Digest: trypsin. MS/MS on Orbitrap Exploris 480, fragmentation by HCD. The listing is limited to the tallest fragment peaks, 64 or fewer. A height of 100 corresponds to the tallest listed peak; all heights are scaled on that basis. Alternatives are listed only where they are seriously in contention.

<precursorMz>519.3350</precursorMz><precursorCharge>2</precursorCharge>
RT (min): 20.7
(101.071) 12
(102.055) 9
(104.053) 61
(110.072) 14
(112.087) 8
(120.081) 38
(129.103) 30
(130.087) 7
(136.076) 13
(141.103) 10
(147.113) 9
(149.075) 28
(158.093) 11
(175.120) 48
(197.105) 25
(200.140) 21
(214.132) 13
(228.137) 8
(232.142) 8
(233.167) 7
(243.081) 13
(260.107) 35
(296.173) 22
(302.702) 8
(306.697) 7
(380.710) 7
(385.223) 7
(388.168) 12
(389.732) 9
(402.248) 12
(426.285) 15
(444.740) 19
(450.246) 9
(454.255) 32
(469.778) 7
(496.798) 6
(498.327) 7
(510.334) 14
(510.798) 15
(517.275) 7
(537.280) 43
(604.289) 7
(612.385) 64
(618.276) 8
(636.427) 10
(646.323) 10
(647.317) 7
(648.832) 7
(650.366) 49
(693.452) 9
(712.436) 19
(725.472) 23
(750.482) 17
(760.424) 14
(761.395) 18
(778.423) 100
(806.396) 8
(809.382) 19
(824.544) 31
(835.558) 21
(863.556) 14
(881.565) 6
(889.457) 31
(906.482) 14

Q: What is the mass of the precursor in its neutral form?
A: Take the m/z, subtract 1.00728, multiply what remains by 2, and you get 1036.655 Da.

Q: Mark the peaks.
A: 175.120: y1 | 402.248: y4 | 612.385: y6 | 306.697: y6(2+) | 725.472: y7 | 824.544: y8 | 214.132: b2 | 426.285: b4 | 636.427: b6 | 693.452: b7 | 750.482: b8 | 863.556: b9 | 158.093: y1-NH3 | 385.223: y4-NH3 | 197.105: b2-NH3 | 296.173: b3-NH3 | 835.558: a9 | 510.334: prec-H2O(2+) | 228.137: internal-IGG | 112.087: immonium R-NH3

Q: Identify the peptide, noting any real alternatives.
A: GRVLPIGGLR, very strong
Probable second peptide in the scan: MQQLSFQR, charge 2, m/z 519.26; its peaks: 260.107: b2 | 388.168: b3 | 450.246: y3 | 537.280: y4 | 650.366: y5 | 778.423: y6 | 906.482: y7